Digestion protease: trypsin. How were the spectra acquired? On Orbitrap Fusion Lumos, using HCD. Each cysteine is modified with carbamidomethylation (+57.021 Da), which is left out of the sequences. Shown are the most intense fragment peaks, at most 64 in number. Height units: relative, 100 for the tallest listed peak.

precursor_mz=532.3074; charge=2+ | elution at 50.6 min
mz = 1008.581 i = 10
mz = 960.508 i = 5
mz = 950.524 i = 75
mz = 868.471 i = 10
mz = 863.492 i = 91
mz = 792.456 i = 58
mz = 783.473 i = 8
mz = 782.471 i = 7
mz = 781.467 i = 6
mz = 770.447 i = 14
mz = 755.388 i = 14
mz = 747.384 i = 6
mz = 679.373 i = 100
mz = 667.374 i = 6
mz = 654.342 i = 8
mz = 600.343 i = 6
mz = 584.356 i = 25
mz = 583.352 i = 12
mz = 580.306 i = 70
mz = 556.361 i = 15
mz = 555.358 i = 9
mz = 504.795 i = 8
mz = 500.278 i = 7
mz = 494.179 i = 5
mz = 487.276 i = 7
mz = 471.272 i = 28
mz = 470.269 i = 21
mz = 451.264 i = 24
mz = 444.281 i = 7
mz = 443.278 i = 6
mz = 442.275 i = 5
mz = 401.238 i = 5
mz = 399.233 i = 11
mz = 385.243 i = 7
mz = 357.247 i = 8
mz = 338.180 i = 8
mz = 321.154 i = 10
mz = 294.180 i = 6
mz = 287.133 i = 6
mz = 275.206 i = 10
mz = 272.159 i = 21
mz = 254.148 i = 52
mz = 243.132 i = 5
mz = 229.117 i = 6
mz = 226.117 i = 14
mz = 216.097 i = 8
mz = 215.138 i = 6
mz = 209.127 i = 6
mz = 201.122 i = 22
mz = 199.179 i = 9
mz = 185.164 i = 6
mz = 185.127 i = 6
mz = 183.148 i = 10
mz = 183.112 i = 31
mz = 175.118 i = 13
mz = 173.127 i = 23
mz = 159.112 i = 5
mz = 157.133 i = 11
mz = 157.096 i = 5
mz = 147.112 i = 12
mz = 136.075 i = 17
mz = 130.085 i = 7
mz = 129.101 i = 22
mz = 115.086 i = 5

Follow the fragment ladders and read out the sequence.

The neutral mass calculated from the precursor m/z 532.3074 and charge 2+ is 1062.600 Da.

The y ladder begins at 19.018 (water plus a proton) and is read from the C-terminus:
y1 175.118: +156.100 = R
y2 338.180: +163.062 = Y
y3 451.264: +113.084 = L/I
y4 580.306: +129.042 = E
y5 679.373: +99.067 = V
y6 792.456: +113.083 = L/I
y7 863.492: +71.036 = A
y8 950.524: +87.032 = S
The gap from the last y ion to the whole peptide (MH+) is 113.08, which corresponds to L/I

Stepping through the b ions from the N-terminus, beginning from a proton (1.007):
b2 201.122: +200.115 = possibly L/I + S, or T + V (order not shown)
b3 272.159: +71.037 = A
b4 385.243: +113.084 = L/I

The matched peptide is LSALVEIYR, calculated mass 1062.607 Da. The steps do not tell L from I, so the letters chosen there are not shown by the ladders.

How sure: very strong
Explained peaks:
- y1, 175.118
- y2, 338.180
- y3, 451.264
- y4, 580.306
- y5, 679.373
- y6, 792.456
- y7, 863.492
- y8, 950.524
- b2, 201.122
- b3, 272.159
- b4, 385.243
- y2-NH3, 321.154
- b2-H2O, 183.112
- b3-H2O, 254.148
- a2, 173.127
- a4, 357.247
- internal-AL-CO, 157.133
- internal-AL, 185.127
- internal-EI-CO, 215.138
- internal-VE, 229.117
- internal-EI, 243.132
- Y immonium, 136.075